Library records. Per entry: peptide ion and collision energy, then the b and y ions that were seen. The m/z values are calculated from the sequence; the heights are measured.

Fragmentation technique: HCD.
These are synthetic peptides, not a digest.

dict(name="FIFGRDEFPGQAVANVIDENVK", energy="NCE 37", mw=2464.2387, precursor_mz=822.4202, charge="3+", moz=np.array([147.113, 246.181, 261.160, 360.224, 408.228, 433.214, 489.267, 604.294, 683.333, 717.378, 816.446, 865.420, 930.489, 931.483, 1001.526, 1012.489, 1100.595, 1166.563, 1294.621, 1365.659]), rel=np.array([381, 195, 250, 218, 103, 81, 327, 382, 136, 520, 165, 632, 271, 127, 445, 1000, 119, 285, 104, 147]), ann=["y1", "y2", "b2", "y3", "b3", "b7++", "y4", "y5", "b12++", "y6", "y7", "b7", "y8", "b17++", "y9", "b8", "y10", "b10", "b11", "b12"])

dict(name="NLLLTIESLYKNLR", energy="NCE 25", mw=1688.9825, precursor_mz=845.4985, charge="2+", moz=np.array([175.119, 228.134, 288.203, 341.218, 402.246, 447.264, 454.302, 530.341, 555.350, 568.327, 618.851, 668.434, 675.393, 693.404, 731.935, 788.477, 797.477, 806.488, 884.509, 893.520, 997.593, 1022.563, 1135.647, 1160.656, 1236.695, 1288.751, 1349.779, 1402.794, 1462.863, 1515.878]), rel=np.array([98, 505, 51, 1000, 200, 7, 312, 163, 215, 26, 174, 60, 439, 321, 802, 107, 105, 166, 43, 503, 12, 723, 455, 20, 909, 16, 530, 21, 141, 42]), ann=["y1", "b2", "y2", "b3", "y3", "y7++", "b4", "y4", "b5", "y9++", "y10++", "b6", "y11++", "y5", "y12++", "y13++", "b7", "y6", "b8", "y7", "b9", "y8", "y9", "b10", "y10", "b11", "y11", "b12", "y12", "b13"])

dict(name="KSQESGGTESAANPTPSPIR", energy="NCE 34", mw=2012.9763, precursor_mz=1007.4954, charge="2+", moz=np.array([175.119, 216.134, 344.193, 385.256, 472.288, 473.235, 560.267, 569.341, 617.289, 670.388, 674.310, 767.441, 775.358, 881.484, 904.401, 943.448, 952.521, 991.433, 1023.558, 1062.470, 1110.590, 1133.507, 1239.633, 1247.550, 1340.680, 1397.702, 1445.650, 1454.723, 1541.755, 1670.798]), rel=np.array([211, 96, 134, 180, 55, 147, 86, 688, 41, 125, 51, 1000, 53, 425, 90, 50, 294, 52, 240, 37, 385, 68, 189, 103, 137, 146, 26, 204, 161, 32]), ann=["y1", "b2", "b3", "y3", "y4", "b4", "b5", "y5", "b6", "y6", "b7", "y7", "b8", "y8", "b9", "y19++", "y9", "b10", "y10", "b11", "y11", "b12", "y12", "b13", "y13", "y14", "b15", "y15", "y16", "y17"])